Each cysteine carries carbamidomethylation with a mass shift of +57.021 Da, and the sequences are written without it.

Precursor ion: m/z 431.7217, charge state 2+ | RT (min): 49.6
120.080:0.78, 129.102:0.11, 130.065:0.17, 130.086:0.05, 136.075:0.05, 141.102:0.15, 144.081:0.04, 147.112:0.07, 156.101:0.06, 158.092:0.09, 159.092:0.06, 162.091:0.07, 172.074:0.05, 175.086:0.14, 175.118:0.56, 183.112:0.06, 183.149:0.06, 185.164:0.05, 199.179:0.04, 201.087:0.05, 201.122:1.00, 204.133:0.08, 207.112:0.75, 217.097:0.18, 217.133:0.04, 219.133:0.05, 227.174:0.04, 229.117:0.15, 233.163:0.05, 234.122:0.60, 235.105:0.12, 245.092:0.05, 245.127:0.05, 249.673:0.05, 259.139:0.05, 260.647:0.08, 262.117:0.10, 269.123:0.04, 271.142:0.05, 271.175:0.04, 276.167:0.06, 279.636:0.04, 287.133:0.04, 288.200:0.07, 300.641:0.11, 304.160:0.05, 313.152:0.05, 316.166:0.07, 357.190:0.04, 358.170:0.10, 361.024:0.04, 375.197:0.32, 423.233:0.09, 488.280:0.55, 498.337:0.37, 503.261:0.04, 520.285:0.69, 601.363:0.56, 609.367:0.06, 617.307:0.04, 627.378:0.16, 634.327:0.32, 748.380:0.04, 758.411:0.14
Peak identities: y1 = 175.118; y2 = 276.167; y3 = 423.233; y4 = 520.285; y4^2+ = 260.647; y5 = 634.327; b2 = 229.117; y1-NH3 = 158.092; y2-NH3 = 259.139; y4-NH3 = 503.261; y5-NH3 = 617.307; a2 = 201.122; imm(F) = 120.080
First choice: DLNPFTR, confident, 99%
Mods: none
Molecular formula: C38H59N11O12
Matched intensity: 38%
Backbone bonds with an ion: 5 of 6
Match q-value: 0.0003
Protein: Threonylcarbamoyl-AMP synthase (Yrdc, Q3U5F4)
Location: 163-169

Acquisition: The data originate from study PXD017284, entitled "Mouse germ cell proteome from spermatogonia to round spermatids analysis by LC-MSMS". The sample was taken from Mus musculus. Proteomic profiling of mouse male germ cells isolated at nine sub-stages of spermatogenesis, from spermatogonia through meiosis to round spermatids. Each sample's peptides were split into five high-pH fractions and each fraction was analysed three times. Experimental condition: material: male germ cells; fraction: fraction 2. Proteolysis: trypsin. Peptides were fragmented with HCD and the spectra were recorded on Q Exactive HF.